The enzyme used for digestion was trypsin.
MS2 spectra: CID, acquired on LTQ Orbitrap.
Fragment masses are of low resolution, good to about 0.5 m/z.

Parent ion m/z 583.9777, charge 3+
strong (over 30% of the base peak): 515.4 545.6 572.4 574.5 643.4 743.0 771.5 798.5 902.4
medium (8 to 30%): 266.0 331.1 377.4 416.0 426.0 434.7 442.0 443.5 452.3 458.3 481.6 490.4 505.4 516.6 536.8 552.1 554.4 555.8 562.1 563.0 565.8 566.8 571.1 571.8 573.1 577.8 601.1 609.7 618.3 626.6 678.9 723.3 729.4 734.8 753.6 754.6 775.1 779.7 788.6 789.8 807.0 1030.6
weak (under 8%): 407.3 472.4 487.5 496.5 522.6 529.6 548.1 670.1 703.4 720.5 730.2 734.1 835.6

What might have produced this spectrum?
{"HQKPTQQMQQGGIIR": "near certain, 99%"}

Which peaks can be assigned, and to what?
458.3 is y_4; 490.4 is b_8++; 515.4 is y_5; 516.6 is y_5 isotope; 554.4 is b_9++; 618.3 is b_10++; 643.4 is y_6; 670.1 is y_12-H2O++; 678.9 is y_12++; 703.4 is b_6-NH3; 720.5 is b_6; 734.1 is y_13-H2O++; 743.0 is y_13++; 771.5 is y_7; 788.6 is b_14++; 807.0 is y_14++; 902.4 is y_8; 1030.6 is y_9

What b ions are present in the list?
b6, b8, b9, b10 and b14.

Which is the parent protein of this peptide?
Large ribosomal subunit protein uL24 (rplX, A0A1F2PKF2, Acetobacterium wieringae), residues 44 to 58.